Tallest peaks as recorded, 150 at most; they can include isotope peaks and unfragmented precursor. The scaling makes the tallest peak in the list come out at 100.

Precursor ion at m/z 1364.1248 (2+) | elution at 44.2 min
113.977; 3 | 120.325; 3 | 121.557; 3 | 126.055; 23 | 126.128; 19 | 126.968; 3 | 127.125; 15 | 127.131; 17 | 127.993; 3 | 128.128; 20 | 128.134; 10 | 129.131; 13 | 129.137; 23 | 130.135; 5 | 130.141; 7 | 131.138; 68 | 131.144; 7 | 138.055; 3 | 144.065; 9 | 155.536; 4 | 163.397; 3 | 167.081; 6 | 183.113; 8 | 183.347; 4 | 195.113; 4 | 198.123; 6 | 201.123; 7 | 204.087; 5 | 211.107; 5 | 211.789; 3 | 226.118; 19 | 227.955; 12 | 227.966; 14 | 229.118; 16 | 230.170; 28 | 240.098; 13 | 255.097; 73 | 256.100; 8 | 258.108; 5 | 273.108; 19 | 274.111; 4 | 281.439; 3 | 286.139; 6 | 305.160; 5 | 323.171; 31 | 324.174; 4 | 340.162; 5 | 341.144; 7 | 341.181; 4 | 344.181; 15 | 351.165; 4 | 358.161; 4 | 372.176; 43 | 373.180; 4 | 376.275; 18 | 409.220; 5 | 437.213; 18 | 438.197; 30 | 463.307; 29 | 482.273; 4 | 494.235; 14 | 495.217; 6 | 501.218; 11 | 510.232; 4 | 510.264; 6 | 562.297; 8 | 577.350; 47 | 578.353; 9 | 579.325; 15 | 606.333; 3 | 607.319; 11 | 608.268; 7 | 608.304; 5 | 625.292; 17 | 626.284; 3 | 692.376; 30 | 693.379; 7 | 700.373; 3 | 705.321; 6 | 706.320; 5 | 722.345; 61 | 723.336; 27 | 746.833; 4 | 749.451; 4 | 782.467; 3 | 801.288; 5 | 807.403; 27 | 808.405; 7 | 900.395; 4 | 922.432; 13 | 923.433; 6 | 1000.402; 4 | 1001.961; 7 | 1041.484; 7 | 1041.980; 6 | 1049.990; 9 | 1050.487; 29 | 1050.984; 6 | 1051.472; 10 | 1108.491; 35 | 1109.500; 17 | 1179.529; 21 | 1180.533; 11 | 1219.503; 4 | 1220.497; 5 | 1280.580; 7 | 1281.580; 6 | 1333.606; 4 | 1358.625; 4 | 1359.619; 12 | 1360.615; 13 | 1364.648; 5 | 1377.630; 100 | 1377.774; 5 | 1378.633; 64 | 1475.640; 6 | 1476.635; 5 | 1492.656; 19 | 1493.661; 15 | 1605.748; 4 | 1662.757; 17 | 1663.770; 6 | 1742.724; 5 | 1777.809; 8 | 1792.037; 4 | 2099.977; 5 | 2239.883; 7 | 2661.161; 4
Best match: (+42.01)-TEVEQPPQNGIDPTAGEDDDNSK(+229.16)
Confidence in the match: 99%
Modified residues: acetylation on the N-terminus and a TMT 6/10/11-plex tag on K23 | Chemical formula: C109[13C]4H176N29[15N]O48 | Precursor error: -0.3 ppm | Matched intensity: 73% | Backbone bonds with an ion: 19 of 22 | Species: Drosophila melanogaster | Precursor neutral mass: 2726.235 Da | Order taken from the database: P6-N9
Peaks accounted for: 126.13 tag reporter; 127.13 tag reporter; 127.13 tag reporter; 128.13 tag reporter; 128.13 tag reporter; 129.13 tag reporter; 129.14 tag reporter; 130.14 tag reporter; 130.14 tag reporter; 131.14 tag reporter; 131.14 tag reporter; 144.07 b1+; 195.11 internal PP; 198.12 internal QP-CO; 201.12 internal EV-CO; 211.11 internal EV-H2O; 226.12 internal QP; 229.12 internal EV; 230.17 cleaved tag; 240.10 internal EQ-H2O; 255.10 b2-H2O+; 256.10 b2-H2O+ iso1; 258.11 internal EQ; 273.11 b2+; 274.11 b2+ iso1; 286.14 internal GID; 323.17 internal QPP; 324.17 internal QPP iso1; 340.16 internal PQN; 344.18 a3+; 358.16 internal EVE; 372.18 b3+; 373.18 b3+ iso1; 376.28 y1+; 437.21 internal PPQN; 463.31 y2+; 494.24 internal PPQNG; 501.22 b4+; 510.26 internal PQNGI; 577.35 y3+; 578.35 y3+ iso1; 607.32 internal PPQNGI; 625.29 internal PQNGID; 692.38 y4+; 693.38 y4+ iso1; 746.83 y12++; 807.40 y5+; 808.41 y5+ iso1; 922.43 y6+; 923.43 y6+ iso1; 1041.48 y18-NH3++; 1041.98 y18-NH3++ iso1; 1049.99 y18++; 1051.47 y7+; 1108.49 y8+; 1109.50 y8+ iso1; 1179.53 y9+; 1180.53 y9+ iso1; 1280.58 y10+; 1281.58 y10+ iso1; 1359.62 y11-H2O+; 1360.62 y11-NH3+; 1377.63 y11+; 1378.63 y11+ iso1; 1475.64 y12-NH3+; 1476.64 y12-NH3+ iso1; 1492.66 y12+; 1493.66 y12+ iso1; 1605.75 y13+; 1662.76 y14+; 1663.77 y14+ iso1

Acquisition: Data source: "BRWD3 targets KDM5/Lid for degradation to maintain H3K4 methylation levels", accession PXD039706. The origin of the sample is Drosophila melanogaster. Sample conditions: material: embryos; time: 18-24 h after egg laying; extract: anti-HA immunoprecipitation; mixed conditions: BRWD3-HA IP and Oregon-R control IP, 3 replicates each. Proteins were subjected to digestion with trypsin. Fragmentation by HCD; spectra measured on Orbitrap Fusion.